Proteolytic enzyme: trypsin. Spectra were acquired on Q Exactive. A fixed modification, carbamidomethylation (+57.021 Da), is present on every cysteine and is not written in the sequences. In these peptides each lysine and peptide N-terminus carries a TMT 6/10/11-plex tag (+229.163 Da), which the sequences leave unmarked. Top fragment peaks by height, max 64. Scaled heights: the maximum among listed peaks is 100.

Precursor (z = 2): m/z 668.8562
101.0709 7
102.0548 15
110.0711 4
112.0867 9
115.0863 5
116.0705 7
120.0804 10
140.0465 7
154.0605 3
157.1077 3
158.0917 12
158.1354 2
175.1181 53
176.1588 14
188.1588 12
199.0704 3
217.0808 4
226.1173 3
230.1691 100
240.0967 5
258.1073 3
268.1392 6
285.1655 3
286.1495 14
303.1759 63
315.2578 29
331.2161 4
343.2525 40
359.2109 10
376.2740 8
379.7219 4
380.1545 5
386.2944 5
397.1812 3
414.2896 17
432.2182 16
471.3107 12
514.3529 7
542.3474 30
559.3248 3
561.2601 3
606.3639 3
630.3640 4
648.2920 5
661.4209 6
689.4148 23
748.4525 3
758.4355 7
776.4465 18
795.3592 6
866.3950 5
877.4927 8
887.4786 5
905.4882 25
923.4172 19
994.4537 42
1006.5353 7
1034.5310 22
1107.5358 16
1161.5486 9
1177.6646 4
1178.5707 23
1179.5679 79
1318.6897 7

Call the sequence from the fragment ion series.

The neutral mass is 1335.698 Da for the 2+ precursor at m/z 668.8562.

From the C-terminus, the y series, with water plus one proton (19.018) as its origin:
y1 175.1181: +156.1003 = R
y2 303.1759: +128.0578 = Q
y3 432.2182: +129.0423 = E
y4 561.2601: +129.0419 = E
y5 648.2920: +87.0319 = S
y6 795.3592: +147.0672 = F
y7 866.3950: +71.0358 = A
y8 923.4172: +57.0222 = G
y9 994.4537: +71.0365 = A
Taking the last y ion from MH+ leaves 342.25 = L/I with the terminal +229.16

b series | from N-terminus | start H+ (1.007):
b1 343.2525: +342.2452 = L/I with the terminal +229.16
b2 414.2896: +71.0371 = A
b3 471.3107: +57.0211 = G
b4 542.3474: +71.0367 = A
b5 689.4148: +147.0674 = F
b6 776.4465: +87.0317 = S
b7 905.4882: +129.0417 = E
b8 1034.5310: +129.0428 = E
From the last b ion up to MH+ less water: 284.16 = maybe Q + R; order not shown

Peptide match LAGAFSEEQR; calc. mass 1335.699 Da. Caveat: nothing in these steps tells L from I.

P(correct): 99%
Fragment matches: 101.0709 = Q immonium, 102.0548 = E immonium, 112.0867 = R-NH3 immonium, 120.0804 = F immonium, 157.1077 = y1-H2O, 158.0917 = y1-NH3, 175.1181 = y1, 199.0704 = int. SE-H2O, 217.0808 = int. SE, 230.1691 = cleaved tag, 240.0967 = int. EQ-H2O, 258.1073 = int. EQ, 285.1655 = y2-H2O, 286.1495 = y2-NH3, 303.1759 = y2, 315.2578 = a1, 343.2525 = b1, 386.2944 = a2, 414.2896 = b2, 432.2182 = y3, 471.3107 = b3, 514.3529 = a4, 542.3474 = b4, 561.2601 = y4, 648.2920 = y5, 661.4209 = a5, 689.4148 = b5, 748.4525 = a6, 758.4355 = b6-H2O, 776.4465 = b6, 795.3592 = y6, 866.3950 = y7, 877.4927 = a7, 887.4786 = b7-H2O, 905.4882 = b7, 923.4172 = y8, 994.4537 = y9, 1006.5353 = a8, 1034.5310 = b8